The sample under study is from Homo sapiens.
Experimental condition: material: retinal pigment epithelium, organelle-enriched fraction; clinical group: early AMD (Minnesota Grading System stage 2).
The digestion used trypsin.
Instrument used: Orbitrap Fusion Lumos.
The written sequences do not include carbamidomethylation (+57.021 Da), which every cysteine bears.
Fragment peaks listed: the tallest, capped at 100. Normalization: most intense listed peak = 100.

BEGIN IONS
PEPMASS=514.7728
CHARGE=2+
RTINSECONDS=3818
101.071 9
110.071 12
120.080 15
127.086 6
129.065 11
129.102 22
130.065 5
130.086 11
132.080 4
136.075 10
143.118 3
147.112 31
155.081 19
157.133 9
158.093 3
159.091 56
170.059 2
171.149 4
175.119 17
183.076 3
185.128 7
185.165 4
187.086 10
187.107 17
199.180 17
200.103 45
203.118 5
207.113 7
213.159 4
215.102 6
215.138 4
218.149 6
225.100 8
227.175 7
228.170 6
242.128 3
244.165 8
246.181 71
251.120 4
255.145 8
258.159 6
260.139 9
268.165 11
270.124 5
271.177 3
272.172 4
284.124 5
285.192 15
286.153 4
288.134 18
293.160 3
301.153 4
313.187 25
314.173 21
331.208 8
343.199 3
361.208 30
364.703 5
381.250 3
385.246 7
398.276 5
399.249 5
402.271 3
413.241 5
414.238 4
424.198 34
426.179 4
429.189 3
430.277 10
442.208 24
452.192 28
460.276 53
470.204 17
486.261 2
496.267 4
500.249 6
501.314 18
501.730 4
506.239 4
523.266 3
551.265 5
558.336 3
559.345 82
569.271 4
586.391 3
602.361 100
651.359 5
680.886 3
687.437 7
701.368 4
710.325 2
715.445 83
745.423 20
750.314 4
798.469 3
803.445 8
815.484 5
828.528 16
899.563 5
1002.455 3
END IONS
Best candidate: (-18.01)-EATWVVDVK
Probability correct: 70%
Other contenders: something unlisted 30%
Peak annotations: y1-H2O (129.102); y1-NH3 (130.086); y1 (147.112); a2 (155.081); Imm-W (159.091); b2 (183.076); y2-H2O (228.170); y2 (246.181); b3 (284.124); int. VVD (314.173); y3-H2O (343.199); y3 (361.208); y6-NH3^2 (364.703); int. VVDV (413.241); a4 (442.208); b4-H2O (452.192); y4 (460.276); b4 (470.204); int. WVVD (500.249); b5-H2O (551.265); y5 (559.345); b5 (569.271); y6 (745.423)